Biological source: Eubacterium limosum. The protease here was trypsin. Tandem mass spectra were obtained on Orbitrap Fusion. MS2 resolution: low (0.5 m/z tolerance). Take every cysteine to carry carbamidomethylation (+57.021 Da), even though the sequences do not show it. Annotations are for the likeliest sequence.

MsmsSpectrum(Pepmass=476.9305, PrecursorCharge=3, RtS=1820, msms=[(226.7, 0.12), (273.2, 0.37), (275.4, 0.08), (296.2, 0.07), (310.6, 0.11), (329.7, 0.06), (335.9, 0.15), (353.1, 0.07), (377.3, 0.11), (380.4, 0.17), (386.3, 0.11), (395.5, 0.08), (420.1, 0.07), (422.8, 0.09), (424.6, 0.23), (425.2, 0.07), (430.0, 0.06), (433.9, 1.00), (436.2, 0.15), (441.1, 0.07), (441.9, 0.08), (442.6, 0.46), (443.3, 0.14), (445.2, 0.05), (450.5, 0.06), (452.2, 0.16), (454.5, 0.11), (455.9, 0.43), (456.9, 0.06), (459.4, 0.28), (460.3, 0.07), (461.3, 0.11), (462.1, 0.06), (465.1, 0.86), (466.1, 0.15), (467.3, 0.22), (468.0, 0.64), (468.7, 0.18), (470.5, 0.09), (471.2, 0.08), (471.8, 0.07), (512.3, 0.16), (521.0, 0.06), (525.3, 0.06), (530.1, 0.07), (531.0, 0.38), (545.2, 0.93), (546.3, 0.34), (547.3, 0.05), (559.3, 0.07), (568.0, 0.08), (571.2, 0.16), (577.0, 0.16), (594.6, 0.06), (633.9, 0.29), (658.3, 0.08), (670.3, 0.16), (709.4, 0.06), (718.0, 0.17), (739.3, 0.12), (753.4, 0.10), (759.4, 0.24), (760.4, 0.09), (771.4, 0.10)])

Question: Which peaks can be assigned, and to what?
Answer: {"273.2": "y5(2+)", "329.7": "y6(2+)", "335.9": "b6(2+)", "353.1": "b3-H2O", "377.3": "b7-H2O(2+)", "380.4": "y7(2+)", "386.3": "b7(2+)", "433.9": "b8-H2O(2+)", "442.6": "b8(2+)", "465.1": "y9(2+)", "545.2": "y5", "546.3": "y5+i", "571.2": "b5", "658.3": "y6", "670.3": "b6", "759.4": "y7", "760.4": "y7+i", "771.4": "b7"}

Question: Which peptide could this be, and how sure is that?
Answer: EIQEAVTIPVMAK [99%]